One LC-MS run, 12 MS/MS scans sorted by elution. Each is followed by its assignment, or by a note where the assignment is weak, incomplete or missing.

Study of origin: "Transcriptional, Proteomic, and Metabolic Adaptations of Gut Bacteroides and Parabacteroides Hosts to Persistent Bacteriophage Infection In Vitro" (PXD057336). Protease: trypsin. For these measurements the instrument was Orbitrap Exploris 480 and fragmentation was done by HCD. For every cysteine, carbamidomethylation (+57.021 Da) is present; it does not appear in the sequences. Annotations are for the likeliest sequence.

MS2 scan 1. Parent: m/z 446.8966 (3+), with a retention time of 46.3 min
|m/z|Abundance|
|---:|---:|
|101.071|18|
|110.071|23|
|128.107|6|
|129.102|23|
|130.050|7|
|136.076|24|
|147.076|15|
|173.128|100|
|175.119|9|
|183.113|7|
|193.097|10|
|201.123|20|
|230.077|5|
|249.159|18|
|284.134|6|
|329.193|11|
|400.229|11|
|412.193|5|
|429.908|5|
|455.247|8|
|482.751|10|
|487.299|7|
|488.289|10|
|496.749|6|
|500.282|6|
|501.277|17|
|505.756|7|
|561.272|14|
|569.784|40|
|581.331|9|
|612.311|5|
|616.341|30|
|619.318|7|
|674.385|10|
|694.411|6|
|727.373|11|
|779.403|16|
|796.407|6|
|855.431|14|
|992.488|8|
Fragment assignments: 147.076 [y1 +Q] | 284.134 [y2 +H] | 412.193 [y3 +Q] | 796.407 [y6 +LRD] | 455.247 [y7^2 +L] | 569.784 [y9^2 +ND] | 619.318 [y10^2 +V] | 201.123 [b2 +TV] | 130.050 [y1-NH3] | 561.272 [y9-NH3^2] | 183.113 [b2-H2O] | 173.128 [a2] | 230.077 [int ND] | 101.071 [Imm-Q] | 110.071 [Imm-H]
What it could be:
1. TVNDLLRDQHQ	99%
Precursor mass error: -0.6 ppm
Matched intensity: 49%
Cleavages seen: 7 of 10

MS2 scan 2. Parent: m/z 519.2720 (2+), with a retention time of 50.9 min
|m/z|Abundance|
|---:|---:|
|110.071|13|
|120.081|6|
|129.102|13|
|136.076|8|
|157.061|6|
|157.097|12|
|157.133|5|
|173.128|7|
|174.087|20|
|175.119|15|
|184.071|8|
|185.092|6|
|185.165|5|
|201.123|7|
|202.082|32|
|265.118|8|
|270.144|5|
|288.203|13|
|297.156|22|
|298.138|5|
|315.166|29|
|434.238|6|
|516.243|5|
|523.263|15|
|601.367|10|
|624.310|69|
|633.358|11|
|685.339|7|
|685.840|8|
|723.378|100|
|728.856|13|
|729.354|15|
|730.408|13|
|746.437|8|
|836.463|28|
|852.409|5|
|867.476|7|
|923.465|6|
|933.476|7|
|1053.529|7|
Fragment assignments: 175.119 [y1 +R] | 523.263 [y4 +SFN] | 624.310 [y5 +T] | 723.378 [y6 +V] | 836.463 [y7 +I] | 202.082 [b2 +NS] | 315.166 [b3 +I] | 184.071 [b2-H2O] | 297.156 [b3-H2O] | 298.138 [b3-NH3] | 174.087 [a2] | 173.128 [int SI-CO] | 201.123 [int SI] | 120.081 [Imm-F]
What it could be:
1. NSIVTSFNR	99%
Precursor mass error: -0.7 ppm
Matched intensity: 62%
Cleavages seen: 5 of 8

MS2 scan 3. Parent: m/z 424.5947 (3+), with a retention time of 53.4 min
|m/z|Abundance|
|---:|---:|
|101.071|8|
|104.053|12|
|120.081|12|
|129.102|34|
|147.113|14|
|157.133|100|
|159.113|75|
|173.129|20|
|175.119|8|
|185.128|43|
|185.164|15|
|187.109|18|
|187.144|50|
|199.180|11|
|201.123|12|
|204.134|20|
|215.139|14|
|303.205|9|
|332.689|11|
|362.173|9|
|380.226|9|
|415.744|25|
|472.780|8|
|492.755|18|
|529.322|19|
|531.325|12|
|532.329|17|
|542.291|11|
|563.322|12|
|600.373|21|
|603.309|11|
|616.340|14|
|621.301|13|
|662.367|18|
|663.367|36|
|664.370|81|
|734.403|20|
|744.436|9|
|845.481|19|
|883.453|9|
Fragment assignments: 175.119 [y1 +R] | 616.340 [y5] | 744.436 [y6 +K] | 845.481 [y7 +T] | 472.780 [y8^2 +V] | 529.322 [y9^2 +L] | 215.139 [b2 +TI] | 187.144 [a2]
What it could be:
1. TILVTKDVNLR	99%
Precursor mass error: +1.1 ppm
Matched intensity: 16%
Cleavages seen: 6 of 10

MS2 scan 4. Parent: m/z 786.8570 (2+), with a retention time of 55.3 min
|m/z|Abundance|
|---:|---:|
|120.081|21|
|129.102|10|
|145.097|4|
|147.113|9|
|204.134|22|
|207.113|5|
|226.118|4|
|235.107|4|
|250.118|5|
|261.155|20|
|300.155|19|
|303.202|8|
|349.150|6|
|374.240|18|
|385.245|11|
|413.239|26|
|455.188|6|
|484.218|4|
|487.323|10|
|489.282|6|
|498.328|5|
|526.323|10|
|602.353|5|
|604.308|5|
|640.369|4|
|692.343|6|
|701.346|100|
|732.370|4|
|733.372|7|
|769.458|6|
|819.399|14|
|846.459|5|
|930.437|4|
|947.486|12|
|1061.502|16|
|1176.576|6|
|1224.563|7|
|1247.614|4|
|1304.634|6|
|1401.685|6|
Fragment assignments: 147.113 [y1 +K] | 204.134 [y2 +G] | 303.202 [y3 +V] | 489.282 [y4 +W] | 604.308 [y5 +D] | 732.370 [y6 +Q] | 819.399 [y7 +S] | 1061.502 [y9 +NQ] | 1224.563 [y10 +Y] | 235.107 [b2 +FS] | 349.150 [b3 +N] | 129.102 [y1-H2O] | 930.437 [y8-NH3] | 207.113 [a2] | 120.081 [Imm-F]
What it could be:
1. FSNYNQSQDWVGK	99%
Precursor mass error: -0.7 ppm
Matched intensity: 31%
Cleavages seen: 10 of 12

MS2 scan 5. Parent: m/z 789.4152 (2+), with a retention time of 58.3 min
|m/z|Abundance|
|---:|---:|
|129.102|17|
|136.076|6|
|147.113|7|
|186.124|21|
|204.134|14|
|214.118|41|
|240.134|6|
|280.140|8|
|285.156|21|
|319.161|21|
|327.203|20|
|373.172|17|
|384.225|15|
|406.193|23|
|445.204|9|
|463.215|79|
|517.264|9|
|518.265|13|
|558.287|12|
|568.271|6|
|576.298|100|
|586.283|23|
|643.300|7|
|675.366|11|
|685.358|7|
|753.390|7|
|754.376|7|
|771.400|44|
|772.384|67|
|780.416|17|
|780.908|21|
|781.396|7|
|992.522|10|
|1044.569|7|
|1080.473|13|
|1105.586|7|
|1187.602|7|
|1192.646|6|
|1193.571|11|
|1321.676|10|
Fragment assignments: 992.522 [y9] | 1192.646 [y11 +TV] | 1321.676 [y12 +E] | 240.134 [b2-NH3] | 780.416 [precursor-H2O^2] | 780.908 [precursor-NH3^2]
What it could be:
1. QKETVEVFNIGTGR	60%

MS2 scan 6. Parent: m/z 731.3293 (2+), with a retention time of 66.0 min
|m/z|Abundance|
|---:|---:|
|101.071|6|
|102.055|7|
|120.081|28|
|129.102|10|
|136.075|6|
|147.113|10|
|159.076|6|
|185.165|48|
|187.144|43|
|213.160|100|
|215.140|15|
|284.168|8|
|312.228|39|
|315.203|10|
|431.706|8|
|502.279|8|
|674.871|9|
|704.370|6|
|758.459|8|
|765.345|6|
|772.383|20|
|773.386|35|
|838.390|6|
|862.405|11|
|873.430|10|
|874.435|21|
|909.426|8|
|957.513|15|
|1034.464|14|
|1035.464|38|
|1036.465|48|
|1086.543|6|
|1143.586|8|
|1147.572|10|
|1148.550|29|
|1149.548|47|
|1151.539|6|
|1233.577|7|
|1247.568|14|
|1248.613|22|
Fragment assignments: 215.140 [b2 +TI] | 187.144 [a2] | 102.055 [Imm-E] | 120.081 [Imm-F]
What it could be:
1. TISAEEFNKM(+15.99)FE	60%

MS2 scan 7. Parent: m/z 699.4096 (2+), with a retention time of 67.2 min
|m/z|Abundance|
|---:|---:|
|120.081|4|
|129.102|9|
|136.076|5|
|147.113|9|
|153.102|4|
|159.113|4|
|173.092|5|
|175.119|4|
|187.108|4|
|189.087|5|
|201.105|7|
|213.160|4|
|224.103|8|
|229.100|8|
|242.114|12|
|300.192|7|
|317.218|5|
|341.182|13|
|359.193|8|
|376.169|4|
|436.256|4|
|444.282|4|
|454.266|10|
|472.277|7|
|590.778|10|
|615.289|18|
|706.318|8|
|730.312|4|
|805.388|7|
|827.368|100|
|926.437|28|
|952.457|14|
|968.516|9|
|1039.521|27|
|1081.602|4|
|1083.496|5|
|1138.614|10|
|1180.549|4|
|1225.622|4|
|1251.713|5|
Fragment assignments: 147.113 [y1 +K] | 317.218 [y3 +GL] | 968.516 [b9] | 1081.602 [b10 +L] | 1138.614 [b11 +G] | 1251.713 [b12 +L] | 129.102 [y1-H2O] | 300.192 [y3-NH3]
What it could be:
1. AIRDLAAQELGLK	90%
Precursor mass error: +0.6 ppm
Matched intensity: 14%
Cleavages seen: 4 of 12
Probable co-eluting peptide: ATSVLVPDGYGYR, 2+, precursor 699.36. Ions: 173.092 [b2] | 175.119 [y1] | 359.193 [b4] | 472.277 [b5] | 615.289 [y5] | 730.312 [y6] | 827.368 [y7] | 926.437 [y8] | 1039.521 [y9] | 1225.622 [y11]

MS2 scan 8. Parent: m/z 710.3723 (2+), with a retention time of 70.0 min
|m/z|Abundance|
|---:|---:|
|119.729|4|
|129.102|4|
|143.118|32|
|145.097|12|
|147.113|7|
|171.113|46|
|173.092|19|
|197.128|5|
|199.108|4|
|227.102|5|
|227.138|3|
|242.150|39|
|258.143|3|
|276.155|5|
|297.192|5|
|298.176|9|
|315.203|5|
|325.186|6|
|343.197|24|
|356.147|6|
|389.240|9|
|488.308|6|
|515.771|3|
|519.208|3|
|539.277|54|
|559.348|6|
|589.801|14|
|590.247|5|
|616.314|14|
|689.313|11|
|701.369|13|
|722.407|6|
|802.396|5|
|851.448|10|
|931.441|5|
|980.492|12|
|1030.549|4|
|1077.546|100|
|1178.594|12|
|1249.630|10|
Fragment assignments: 147.113 [y1 +K] | 276.155 [y2 +E] | 389.240 [y3 +L] | 488.308 [y4 +V] | 559.348 [y5 +A] | 722.407 [y6 +Y] | 851.448 [y7 +E] | 980.492 [y8 +E] | 1077.546 [y9 +P] | 539.277 [y9^2] | 1178.594 [y10 +T] | 589.801 [y10^2] | 1249.630 [y11 +A] | 171.113 [b2 +GL] | 242.150 [b3 +A] | 343.197 [b4 +T] | 129.102 [y1-H2O] | 258.143 [y2-H2O] | 616.314 [y11-H2O^2] | 325.186 [b4-H2O] | 143.118 [a2] | 315.203 [a4] | 701.369 [precursor-H2O^2] | 145.097 [int AT-CO] | 173.092 [int AT] | 199.108 [int TP] | 227.102 [int PE] | 356.147 [int PEE] | 519.208 [int PEEY] | 590.247 [int PEEYA] | 689.313 [int PEEYAV]
What it could be:
1. GLATPEEYAVLEK	99%
Precursor mass error: +0.5 ppm
Matched intensity: 92%
Cleavages seen: 11 of 12

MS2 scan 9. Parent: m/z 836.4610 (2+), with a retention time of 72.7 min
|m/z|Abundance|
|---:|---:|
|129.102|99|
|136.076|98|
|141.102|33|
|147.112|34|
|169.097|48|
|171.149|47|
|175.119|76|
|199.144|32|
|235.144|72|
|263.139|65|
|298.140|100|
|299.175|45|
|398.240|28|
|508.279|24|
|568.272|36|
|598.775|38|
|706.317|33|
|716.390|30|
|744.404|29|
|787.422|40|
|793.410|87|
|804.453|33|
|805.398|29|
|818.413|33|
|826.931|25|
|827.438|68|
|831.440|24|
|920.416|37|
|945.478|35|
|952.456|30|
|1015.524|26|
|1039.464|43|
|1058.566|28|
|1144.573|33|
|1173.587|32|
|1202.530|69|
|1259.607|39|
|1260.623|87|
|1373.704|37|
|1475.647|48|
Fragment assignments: 175.119 [y1 +R] | 804.453 [y6] | 744.404 [y12^2] | 299.175 [b3 +IAN] | 398.240 [b4 +V] | 787.422 [y6-NH3] | 1015.524 [y8-NH3] | 508.279 [y8-NH3^2] | 1144.573 [y9-NH3]
What it could be:
1. IANVLEEVPQTFRR	90%
Precursor mass error: -1.8 ppm
Matched intensity: 18%
Cleavages seen: 5 of 13

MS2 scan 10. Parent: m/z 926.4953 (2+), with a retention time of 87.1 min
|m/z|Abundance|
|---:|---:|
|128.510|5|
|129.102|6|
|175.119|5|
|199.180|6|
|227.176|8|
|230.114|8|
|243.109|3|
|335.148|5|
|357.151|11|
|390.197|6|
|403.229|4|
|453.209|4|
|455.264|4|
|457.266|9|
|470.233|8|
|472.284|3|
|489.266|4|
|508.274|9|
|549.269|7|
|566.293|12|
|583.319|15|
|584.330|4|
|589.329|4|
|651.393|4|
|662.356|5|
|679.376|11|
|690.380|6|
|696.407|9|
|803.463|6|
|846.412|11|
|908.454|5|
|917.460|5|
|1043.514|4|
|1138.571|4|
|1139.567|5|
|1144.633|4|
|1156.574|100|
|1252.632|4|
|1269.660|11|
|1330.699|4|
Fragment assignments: 390.197 [y4] | 489.266 [y5 +V] | 846.412 [y8 +GNW] | 1156.574 [y11 +PNV] | 1269.660 [y12 +I] | 227.176 [b2 +LL] | 455.264 [b4 +NN] | 583.319 [b5 +Q] | 696.407 [b6 +I] | 129.102 [y1-H2O] | 1138.571 [y11-H2O] | 1252.632 [y12-NH3] | 566.293 [b5-NH3] | 679.376 [b6-NH3] | 199.180 [a2] | 243.109 [int NQ] | 357.151 [int NNQ] | 470.233 [int LNNQ] | 1139.567 [y11-H2O M+1]
What it could be:
1. LLNNQIPNVGNWVAGDK	90%
Precursor mass error: +6.6 ppm
Matched intensity: 68%
Cleavages seen: 7 of 16

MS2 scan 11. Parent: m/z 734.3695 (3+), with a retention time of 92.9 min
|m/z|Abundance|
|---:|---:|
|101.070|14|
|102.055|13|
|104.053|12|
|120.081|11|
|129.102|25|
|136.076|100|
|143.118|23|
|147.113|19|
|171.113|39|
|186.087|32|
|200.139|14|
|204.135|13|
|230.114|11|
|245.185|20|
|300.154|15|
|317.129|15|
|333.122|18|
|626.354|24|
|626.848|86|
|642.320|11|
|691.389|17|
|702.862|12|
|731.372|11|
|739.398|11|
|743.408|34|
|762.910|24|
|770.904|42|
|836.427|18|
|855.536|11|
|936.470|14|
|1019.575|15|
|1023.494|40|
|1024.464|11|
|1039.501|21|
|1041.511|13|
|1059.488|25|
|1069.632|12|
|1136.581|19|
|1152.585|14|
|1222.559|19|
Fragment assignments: 147.113 [y1 +K] | 204.135 [y2 +G] | 770.904 [y14^2] | 836.427 [y15^2 +M] | 171.113 [b2 +VA] | 300.154 [b3 +E] | 129.102 [y1-H2O] | 143.118 [a2] | 102.055 [Imm-E] | 104.053 [Imm-M]
What it could be:
1. VAETEMPM(+15.99)LEDLHTIGTIGK	80%
2. VAETEM(+15.99)PMLEDLHTIGTIGK	10%

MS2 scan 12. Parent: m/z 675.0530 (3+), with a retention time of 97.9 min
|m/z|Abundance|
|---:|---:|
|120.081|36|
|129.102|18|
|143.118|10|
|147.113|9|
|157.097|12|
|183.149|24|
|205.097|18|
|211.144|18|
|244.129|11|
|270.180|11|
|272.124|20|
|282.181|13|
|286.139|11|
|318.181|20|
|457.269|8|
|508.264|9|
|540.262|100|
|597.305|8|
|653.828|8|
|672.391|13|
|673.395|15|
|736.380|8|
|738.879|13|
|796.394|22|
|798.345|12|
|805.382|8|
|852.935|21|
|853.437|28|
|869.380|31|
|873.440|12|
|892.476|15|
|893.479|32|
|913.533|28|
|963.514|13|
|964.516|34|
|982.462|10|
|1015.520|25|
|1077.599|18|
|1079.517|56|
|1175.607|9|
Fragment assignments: 147.113 [y1 +K] | 913.533 [y8] | 457.269 [y8^2] | 129.102 [y1-H2O] | 282.181 [b3-H2O]
What it could be:
1. VSLANVAVENIPALLDKEK	60%
Probable co-eluting peptide: GVIPLAAM(+15.99)FEER, 2+, precursor 674.85. Ions: 157.097 [b2] | 270.180 [b3] | 798.345 [y6] | 869.380 [y7] | 982.462 [y8] | 1079.517 [y9]